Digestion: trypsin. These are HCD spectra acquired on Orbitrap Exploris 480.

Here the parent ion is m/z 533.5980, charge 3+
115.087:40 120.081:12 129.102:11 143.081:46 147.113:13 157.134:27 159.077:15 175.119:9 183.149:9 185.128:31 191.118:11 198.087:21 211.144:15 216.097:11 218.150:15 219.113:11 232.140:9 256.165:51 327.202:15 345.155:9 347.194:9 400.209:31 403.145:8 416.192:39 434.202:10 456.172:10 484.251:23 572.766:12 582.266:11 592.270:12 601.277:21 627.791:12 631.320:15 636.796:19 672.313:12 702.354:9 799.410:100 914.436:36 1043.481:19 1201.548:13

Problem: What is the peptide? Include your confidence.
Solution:
1) AALAAGTEDPAFHEAK | confident

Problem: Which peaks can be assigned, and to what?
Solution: a2 = 115.09, immonium F = 120.08, y1-H2O = 129.10, b2 = 143.08, y1 = 147.11, internal AL-CO = 157.13, internal GT = 159.08, internal AL = 185.13, internal AF-CO = 191.12, y2 = 218.15, internal AF = 219.11, b3 = 256.17, b4 = 327.20, y3 = 347.19, y7(2+) = 400.21, internal GTED = 403.15, y4 = 484.25, y10(2+) = 572.77, internal PAFHE = 582.27, y11-H2O(2+) = 592.27, y11(2+) = 601.28, y12-H2O(2+) = 627.79, y5 = 631.32, y12(2+) = 636.80, y13(2+) = 672.31, y6 = 702.35, y7 = 799.41, y8 = 914.44, y9 = 1043.48, y11 = 1201.55